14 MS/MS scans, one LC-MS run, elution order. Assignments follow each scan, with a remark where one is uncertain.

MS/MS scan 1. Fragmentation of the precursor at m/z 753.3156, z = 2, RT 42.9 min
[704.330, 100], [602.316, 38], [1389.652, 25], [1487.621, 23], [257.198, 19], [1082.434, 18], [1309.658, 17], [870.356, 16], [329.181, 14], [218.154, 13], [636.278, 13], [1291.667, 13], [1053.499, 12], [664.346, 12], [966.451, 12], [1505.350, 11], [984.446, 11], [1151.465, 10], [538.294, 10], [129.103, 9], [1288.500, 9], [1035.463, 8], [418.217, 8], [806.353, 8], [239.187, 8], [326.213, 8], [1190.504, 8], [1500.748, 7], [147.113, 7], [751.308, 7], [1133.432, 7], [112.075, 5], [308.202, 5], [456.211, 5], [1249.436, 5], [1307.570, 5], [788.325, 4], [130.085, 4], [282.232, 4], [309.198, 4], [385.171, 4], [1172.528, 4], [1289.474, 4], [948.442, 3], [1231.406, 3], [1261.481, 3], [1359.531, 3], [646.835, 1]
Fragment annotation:
129.103	y1-H2O
130.085	y1-NH3
147.113	y1
218.154	y2
239.187	b2-H2O
257.198	b2
326.213	b3-H3PO4
329.181	y3-H2O
385.171	PSAE internal
456.211	PSAEA internal
538.294	b5-H3PO4
602.316	y6
636.278	b5
704.330	precursor-H3PO4^2+
751.308	y7-H2O
806.353	b7-H3PO4
870.356	y8
984.446	y10-H3PO4
1082.434	y10
1151.465	y11-H3PO4
1190.504	b11-H3PO4
1231.406	y11-H2O
1249.436	y11
1288.500	b11
1359.531	b12
Best candidate: KKS(+79.97)PDTS(+79.97)PSAEAK
Reliability: 0.95

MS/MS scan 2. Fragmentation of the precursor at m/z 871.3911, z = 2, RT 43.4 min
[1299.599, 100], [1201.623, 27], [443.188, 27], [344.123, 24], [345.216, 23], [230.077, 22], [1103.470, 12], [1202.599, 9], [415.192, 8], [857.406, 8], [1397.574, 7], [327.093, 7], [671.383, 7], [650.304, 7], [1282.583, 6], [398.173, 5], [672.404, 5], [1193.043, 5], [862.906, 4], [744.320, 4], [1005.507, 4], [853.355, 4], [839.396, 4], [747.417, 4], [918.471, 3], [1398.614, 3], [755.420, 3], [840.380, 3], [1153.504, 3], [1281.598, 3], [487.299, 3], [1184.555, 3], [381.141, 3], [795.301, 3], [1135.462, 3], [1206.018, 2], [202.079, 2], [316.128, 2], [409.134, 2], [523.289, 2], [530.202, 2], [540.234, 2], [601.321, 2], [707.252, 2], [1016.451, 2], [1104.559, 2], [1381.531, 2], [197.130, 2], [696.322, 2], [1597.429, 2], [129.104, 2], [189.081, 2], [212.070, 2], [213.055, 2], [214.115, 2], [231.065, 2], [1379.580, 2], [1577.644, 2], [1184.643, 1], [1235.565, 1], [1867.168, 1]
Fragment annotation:
129.104	y1-H2O
197.130	VP internal
202.079	a2
212.070	b2-H2O
230.077	b2
316.128	a3
327.093	b3-NH3
344.123	b3
345.216	y3
415.192	a4
443.188	b4
540.234	b5
601.321	y12-H3PO4^2+
650.304	y12^2+
918.471	y9-H3PO4
1005.507	y10-H3PO4
1016.451	y9
1103.470	y10
1104.559	y11-H3PO4
1184.555	y11-H2O
1201.623	y12-H3PO4
1281.598	y12-H2O
1282.583	y12-NH3
1299.599	y12
1379.580	b13-H2O
1397.574	b13
1577.644	b15-H2O
Best candidate: DNNVPVSYS(+79.97)GNGIPTK
Reliability: 0.85
Could also be: something unlisted, 0.15

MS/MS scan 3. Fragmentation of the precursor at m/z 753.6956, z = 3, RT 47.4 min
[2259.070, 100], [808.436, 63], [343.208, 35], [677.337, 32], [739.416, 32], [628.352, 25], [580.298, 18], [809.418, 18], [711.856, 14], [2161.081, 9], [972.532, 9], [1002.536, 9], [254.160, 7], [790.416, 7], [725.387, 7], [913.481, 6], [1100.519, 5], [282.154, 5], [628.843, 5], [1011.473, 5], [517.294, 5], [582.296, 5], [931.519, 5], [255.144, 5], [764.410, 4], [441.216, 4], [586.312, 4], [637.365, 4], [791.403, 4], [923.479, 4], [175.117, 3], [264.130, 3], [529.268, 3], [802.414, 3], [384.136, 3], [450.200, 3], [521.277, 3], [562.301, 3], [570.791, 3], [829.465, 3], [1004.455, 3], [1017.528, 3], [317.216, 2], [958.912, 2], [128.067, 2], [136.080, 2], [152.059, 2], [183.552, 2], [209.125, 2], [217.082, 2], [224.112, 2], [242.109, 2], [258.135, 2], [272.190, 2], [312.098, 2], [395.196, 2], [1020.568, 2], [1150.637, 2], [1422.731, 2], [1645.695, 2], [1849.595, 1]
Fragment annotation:
175.117	y1
254.160	y2-H2O
255.144	y2-NH3
343.208	y3
441.216	y4-NH3
529.268	y5
628.352	b12-H3PO4^2+
677.337	b12^2+
711.856	b13-H3PO4^2+
725.387	b7
739.416	y7
808.436	b8-H3PO4
1002.536	y10-H3PO4
1100.519	y10
2259.070	precursor
Best candidate: LDAARPTT(+79.97)PRPPS(+79.97)PLADAPR
Reliability: 0.90

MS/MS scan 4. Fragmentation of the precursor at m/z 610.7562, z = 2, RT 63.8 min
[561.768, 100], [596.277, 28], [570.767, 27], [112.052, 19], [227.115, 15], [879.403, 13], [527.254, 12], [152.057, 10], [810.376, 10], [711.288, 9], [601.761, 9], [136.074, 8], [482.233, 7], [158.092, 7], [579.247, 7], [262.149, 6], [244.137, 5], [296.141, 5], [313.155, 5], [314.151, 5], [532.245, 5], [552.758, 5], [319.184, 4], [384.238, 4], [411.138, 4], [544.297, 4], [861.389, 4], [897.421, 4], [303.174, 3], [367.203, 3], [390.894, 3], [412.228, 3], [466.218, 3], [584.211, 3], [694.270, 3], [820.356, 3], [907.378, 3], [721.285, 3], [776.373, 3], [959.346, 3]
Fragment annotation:
136.074	Y immonium
158.092	y1-NH3
227.115	b2-NH3
244.137	b2
262.149	y2
313.155	b3-H3PO4
411.138	b3
412.228	b4-H3PO4
482.233	y4
527.254	b5-H3PO4
561.768	precursor-H3PO4^2+
579.247	y5-NH3
596.277	y5
694.270	y6-NH3
810.376	y7
861.389	b8-H3PO4
879.403	y8-H3PO4
959.346	b8
Best candidate: SRS(+79.97)VDNYGSR
Reliability: 0.99

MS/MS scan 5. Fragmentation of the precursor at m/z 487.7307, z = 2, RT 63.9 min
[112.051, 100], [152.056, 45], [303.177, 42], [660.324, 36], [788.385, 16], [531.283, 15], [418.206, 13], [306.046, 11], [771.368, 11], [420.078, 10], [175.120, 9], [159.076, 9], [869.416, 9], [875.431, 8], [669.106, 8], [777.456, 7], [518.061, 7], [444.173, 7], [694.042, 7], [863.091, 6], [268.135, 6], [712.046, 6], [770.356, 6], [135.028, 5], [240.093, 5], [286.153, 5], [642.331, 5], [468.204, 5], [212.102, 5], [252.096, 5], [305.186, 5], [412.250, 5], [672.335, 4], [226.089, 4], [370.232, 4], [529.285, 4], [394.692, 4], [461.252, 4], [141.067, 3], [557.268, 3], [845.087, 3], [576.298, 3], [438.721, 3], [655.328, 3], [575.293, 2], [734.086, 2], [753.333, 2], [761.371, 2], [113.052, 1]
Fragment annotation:
159.076	a2
175.120	y1
286.153	y2-NH3
303.177	y2
394.692	y6^2+
418.206	y3
444.173	b4
531.283	y4
642.331	y5-H2O
660.324	y5
771.368	y6-NH3
788.385	y6
Best candidate: DAQEIDQR
Reliability: 0.99

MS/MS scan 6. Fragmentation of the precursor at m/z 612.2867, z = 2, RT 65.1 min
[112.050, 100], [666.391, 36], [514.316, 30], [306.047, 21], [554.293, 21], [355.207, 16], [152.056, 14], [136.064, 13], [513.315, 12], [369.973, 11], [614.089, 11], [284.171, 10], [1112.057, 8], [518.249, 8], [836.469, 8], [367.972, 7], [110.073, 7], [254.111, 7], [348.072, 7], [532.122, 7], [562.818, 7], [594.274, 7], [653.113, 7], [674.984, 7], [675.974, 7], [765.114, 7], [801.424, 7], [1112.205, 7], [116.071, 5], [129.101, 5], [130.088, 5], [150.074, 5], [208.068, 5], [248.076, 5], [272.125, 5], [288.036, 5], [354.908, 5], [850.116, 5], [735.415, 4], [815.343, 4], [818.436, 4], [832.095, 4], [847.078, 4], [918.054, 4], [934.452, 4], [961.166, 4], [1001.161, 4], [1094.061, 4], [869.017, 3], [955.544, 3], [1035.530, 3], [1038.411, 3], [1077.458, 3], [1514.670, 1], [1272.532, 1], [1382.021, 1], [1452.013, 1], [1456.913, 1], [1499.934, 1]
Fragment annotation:
110.073	H immonium
129.101	y1-H2O
130.088	y1-NH3
272.125	b3-H2O
284.171	y2
355.207	y3
518.249	y9^2+
666.391	y6
735.415	y7-H3PO4
1077.458	b10
Best candidate: TSTTS(+79.97)PTIAHK
Reliability: 0.95

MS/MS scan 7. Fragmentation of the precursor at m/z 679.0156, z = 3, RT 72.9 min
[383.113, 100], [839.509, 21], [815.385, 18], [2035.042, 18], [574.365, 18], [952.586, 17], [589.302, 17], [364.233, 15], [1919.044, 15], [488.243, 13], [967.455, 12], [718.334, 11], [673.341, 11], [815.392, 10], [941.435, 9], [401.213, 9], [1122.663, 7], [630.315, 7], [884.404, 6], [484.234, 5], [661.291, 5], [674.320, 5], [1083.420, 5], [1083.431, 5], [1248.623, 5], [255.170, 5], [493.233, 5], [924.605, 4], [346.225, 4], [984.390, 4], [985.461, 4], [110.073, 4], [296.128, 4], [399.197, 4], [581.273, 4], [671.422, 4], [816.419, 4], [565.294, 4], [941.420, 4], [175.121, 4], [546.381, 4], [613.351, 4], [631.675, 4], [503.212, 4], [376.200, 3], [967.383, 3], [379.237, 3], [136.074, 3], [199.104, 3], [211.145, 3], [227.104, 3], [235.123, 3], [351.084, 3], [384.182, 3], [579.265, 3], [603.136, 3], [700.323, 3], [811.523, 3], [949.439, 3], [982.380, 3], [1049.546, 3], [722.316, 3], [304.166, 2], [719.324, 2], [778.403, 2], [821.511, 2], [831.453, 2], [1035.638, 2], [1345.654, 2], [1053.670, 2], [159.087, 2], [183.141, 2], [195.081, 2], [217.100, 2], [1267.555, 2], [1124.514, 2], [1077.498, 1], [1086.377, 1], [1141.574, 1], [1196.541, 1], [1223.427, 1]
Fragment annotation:
110.073	H immonium
175.121	y1
304.166	y2
346.225	b3-H2O
364.233	b3
384.182	y3-NH3
399.197	y7-H2O^2+
401.213	y3
488.243	y4
493.233	y9-H3PO4^2+
574.365	b5
589.302	y5
671.422	b6
673.341	precursor-NH3^3+
700.323	y6-H2O
718.334	y6
722.316	y13-H2O^2+
815.392	y7
821.511	b8-H2O
839.509	b8
884.404	y8-H3PO4
924.605	a9
952.586	b9
982.380	y8
985.461	y9-H3PO4
1035.638	b10-H2O
1083.431	y9
1122.663	b11-H3PO4
1267.555	y11
Best candidate: LIHPLPPAITS(+79.97)PETSPER
Reliability: 0.99

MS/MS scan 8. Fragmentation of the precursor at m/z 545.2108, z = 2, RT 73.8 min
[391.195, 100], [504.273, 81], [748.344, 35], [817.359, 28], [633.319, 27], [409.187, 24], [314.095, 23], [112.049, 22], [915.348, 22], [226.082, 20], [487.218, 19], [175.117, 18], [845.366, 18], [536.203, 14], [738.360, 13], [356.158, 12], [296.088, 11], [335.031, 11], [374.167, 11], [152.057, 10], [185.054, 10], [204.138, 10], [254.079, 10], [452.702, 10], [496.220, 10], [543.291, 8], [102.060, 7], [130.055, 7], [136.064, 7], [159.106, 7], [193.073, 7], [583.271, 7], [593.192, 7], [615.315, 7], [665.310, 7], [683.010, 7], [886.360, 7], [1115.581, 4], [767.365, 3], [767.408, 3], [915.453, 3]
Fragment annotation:
175.117	y1
374.167	y3-NH3
391.195	y3
409.187	y7-H3PO4^2+
452.702	y8-H3PO4^2+
496.220	precursor-H3PO4^2+
504.273	y4
536.203	precursor-H2O^2+
615.315	y5-H2O
633.319	y5
748.344	y6
817.359	y7-H3PO4
915.348	y7
Best candidate: SSS(+79.97)DEISER
Reliability: 0.99

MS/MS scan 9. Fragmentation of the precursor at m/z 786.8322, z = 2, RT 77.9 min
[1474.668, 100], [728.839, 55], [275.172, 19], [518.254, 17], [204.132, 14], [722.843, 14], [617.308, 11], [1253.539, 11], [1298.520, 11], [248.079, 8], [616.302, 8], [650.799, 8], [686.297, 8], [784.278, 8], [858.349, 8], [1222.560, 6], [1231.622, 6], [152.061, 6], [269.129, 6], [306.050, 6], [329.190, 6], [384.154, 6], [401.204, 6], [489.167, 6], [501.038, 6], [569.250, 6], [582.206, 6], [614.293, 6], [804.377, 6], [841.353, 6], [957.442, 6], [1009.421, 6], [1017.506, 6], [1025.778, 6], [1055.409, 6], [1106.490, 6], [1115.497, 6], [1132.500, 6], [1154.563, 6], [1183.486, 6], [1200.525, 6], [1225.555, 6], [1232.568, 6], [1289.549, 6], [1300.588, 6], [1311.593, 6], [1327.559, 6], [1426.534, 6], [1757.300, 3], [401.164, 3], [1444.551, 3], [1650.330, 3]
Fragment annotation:
204.132	y2
275.172	y3
401.164	EDVG internal
518.254	y6
614.293	b6-H3PO4
616.302	y12^2+
650.799	y13-H2O^2+
858.349	b8-H3PO4
957.442	b9-H3PO4
1017.506	y10
1055.409	b9
1115.497	y11-NH3
1200.525	b12-H3PO4
1300.588	y13-H2O
1426.534	b14
Best candidate: S(+79.97)SSVDREDVGGEAGK
Reliability: 0.40
Could also be: SSS(+79.97)VDREDVGGEAGK, 0.30; SS(+79.97)SVDREDVGGEAGK, 0.25
Positional isomers that this scan does not fully resolve.

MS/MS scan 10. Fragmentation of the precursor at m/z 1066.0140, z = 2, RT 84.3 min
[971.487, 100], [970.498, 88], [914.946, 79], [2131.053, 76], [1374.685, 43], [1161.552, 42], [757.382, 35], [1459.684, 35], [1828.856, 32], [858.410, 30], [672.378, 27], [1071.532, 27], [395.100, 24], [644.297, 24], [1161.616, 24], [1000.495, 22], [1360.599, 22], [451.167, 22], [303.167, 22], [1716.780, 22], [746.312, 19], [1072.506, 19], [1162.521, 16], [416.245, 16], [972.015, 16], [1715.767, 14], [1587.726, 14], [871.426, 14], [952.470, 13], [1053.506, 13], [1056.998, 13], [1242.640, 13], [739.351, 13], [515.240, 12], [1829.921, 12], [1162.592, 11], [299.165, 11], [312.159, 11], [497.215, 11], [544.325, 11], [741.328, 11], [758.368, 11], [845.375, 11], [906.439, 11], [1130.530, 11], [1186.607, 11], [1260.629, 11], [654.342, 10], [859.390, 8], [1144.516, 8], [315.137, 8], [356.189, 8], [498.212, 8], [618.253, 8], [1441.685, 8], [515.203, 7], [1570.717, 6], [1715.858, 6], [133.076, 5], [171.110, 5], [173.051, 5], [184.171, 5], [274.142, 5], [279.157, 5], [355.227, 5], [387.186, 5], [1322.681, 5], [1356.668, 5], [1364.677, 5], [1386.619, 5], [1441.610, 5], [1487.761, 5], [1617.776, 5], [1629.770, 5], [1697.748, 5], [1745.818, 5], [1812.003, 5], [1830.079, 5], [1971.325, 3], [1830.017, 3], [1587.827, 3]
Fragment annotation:
644.297	b5
757.382	b6
871.426	b7
1000.495	y17-H2O^2+
1056.998	precursor-H2O^2+
1260.629	y11
1356.668	y12-H2O
1374.685	y12
1487.761	b13
1629.770	y14-H2O
1715.858	b15
2131.053	precursor
Best candidate: IC(+57.02)PLC(+57.02)LNTKNSSVEVFYS
Reliability: 0.90

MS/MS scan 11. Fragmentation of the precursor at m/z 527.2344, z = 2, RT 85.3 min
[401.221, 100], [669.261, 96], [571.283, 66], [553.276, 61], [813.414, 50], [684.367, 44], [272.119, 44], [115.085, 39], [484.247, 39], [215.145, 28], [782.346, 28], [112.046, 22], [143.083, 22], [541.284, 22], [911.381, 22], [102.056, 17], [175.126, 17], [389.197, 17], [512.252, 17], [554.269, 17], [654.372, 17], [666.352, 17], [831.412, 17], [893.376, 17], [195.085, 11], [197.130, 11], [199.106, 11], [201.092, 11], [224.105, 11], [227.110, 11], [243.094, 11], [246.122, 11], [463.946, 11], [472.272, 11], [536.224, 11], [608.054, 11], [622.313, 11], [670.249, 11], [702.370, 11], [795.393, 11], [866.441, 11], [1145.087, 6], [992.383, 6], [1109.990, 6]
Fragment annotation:
102.056	E immonium
115.085	a2
143.083	b2
272.119	b3
401.221	y3
484.247	y4-H3PO4
571.283	y5-H3PO4
669.261	y5
684.367	y6-H3PO4
782.346	y6
813.414	y7-H3PO4
893.376	y7-H2O
911.381	y7
Best candidate: AAEIST(+79.97)PER
Reliability: 0.95

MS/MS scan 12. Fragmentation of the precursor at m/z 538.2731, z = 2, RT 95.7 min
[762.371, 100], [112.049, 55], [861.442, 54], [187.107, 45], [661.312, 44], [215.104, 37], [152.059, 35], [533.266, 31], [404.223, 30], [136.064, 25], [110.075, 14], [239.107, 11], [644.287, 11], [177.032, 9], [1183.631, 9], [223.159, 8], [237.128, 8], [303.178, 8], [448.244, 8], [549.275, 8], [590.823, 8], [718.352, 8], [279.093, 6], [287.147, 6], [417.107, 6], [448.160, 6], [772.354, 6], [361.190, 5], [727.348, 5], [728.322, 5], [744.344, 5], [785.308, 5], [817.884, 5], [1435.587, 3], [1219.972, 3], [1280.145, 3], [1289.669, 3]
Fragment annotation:
187.107	a2
215.104	b2
303.178	y3
404.223	y4
533.266	y5
762.371	y7
861.442	y8
Best candidate: DVVTQETAGR
Reliability: 0.99

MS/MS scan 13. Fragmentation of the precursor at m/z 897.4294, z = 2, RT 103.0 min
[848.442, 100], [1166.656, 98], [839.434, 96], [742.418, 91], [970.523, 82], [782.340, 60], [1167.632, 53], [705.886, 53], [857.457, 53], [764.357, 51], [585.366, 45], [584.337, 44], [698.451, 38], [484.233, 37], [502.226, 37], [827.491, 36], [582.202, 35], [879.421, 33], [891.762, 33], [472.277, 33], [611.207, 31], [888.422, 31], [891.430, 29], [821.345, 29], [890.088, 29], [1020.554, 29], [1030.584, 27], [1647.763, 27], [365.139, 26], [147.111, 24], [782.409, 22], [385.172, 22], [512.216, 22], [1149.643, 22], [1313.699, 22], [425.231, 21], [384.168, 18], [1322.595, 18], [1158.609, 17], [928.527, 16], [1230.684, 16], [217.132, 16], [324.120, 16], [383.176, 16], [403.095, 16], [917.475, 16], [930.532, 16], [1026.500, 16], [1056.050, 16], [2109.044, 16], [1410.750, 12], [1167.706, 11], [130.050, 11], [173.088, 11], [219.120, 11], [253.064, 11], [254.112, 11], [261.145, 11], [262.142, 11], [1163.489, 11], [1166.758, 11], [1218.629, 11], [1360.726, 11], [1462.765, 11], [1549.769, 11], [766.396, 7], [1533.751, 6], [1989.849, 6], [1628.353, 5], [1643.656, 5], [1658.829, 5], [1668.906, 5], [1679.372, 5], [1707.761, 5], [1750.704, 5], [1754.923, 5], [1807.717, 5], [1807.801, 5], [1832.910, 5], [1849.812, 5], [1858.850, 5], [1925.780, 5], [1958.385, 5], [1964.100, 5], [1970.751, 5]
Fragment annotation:
130.050	b1
147.111	y1
262.142	y2
472.277	y4
705.886	y12^2+
742.418	y6
839.434	b8-H3PO4
848.442	precursor-H3PO4^2+
857.457	y7
888.422	precursor-H2O^2+
970.523	y8
1149.643	y10-NH3
1166.656	y10
1313.699	y11
1322.595	b11
1410.750	y12
1549.769	b14-H3PO4
1647.763	b14
Best candidate: (+42.01)-SSS(+79.97)PFPVLDNRPIDK
Reliability: 0.50
Could also be: (+42.01)-SS(+79.97)SPFPVLDNRPIDK, 0.30; (+42.01)-S(+79.97)SSPFPVLDNRPIDK, 0.20
Positional isomers that this scan does not fully resolve.

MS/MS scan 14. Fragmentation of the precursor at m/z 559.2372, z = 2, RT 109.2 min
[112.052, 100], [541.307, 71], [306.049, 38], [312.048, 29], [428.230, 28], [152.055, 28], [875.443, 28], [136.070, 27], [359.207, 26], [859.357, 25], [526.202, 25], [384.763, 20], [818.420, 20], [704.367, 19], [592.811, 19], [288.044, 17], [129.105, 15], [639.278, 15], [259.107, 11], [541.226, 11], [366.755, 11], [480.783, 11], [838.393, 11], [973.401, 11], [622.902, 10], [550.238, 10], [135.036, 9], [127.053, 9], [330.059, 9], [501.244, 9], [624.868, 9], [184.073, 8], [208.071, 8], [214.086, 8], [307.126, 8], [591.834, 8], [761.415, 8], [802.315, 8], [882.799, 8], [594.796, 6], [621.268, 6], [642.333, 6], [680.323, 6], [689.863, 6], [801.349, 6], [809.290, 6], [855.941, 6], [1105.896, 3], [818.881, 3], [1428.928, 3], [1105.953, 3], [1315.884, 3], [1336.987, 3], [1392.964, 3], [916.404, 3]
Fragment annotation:
127.053	b2-H2O
184.073	b3-H2O
259.107	b4
359.207	y3
428.230	y4-H3PO4
526.202	y4
541.307	y5-H3PO4
550.238	precursor-H2O^2+
621.268	y5-H2O
639.278	y5
704.367	y6-H3PO4
818.420	y8-H3PO4
859.357	y7
875.443	y9-H3PO4
916.404	y8
973.401	y9
Best candidate: GSGGGYLS(+79.97)PSR
Reliability: 0.95

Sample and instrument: Taxonomy: Arabidopsis thaliana. The study examines how the Raf-like kinases Raf36 and Raf22, which act downstream of SnRK2 kinases, shape abscisic acid (ABA) signalling in Arabidopsis. Phosphoproteomes of wild-type and raf22raf36-1 double mutant plants were compared to find proteins phosphorylated downstream of these kinases. Protein cleavage by trypsin. Source instrument: TripleTOF 5600.